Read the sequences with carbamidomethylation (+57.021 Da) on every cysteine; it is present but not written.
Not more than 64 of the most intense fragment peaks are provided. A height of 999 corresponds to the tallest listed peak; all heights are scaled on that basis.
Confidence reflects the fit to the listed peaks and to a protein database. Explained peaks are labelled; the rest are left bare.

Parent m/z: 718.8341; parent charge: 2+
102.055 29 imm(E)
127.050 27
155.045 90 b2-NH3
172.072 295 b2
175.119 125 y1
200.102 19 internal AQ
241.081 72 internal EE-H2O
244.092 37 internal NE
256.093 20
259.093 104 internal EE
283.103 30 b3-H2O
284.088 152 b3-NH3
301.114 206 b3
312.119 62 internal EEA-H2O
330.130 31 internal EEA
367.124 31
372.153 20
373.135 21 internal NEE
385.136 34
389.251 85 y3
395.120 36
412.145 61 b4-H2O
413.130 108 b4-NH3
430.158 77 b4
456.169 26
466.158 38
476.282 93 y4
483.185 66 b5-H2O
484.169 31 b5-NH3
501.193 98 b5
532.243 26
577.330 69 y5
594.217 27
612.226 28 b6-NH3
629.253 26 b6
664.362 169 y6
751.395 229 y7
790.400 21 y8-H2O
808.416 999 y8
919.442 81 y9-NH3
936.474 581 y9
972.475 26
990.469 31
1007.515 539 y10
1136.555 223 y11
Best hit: GNEEAQGSSTSTIR [0.99]
Error: -0.2 ppm; Matched intensity: 93%; Bonds covered: 11 of 13; Species: Nezara viridula; Measured neutral mass: 1435.654 Da; Order not shown by the fragments: G1-N2, T12-I13

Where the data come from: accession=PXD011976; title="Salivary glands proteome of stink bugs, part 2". The biological material was derived from Nezara viridula. Sample details: material: salivary glands; sex and stage: mature female; extract: soluble protein extract, trypsin digest. Proteolysis was carried out with trypsin. The instrument was Q Exactive Plus.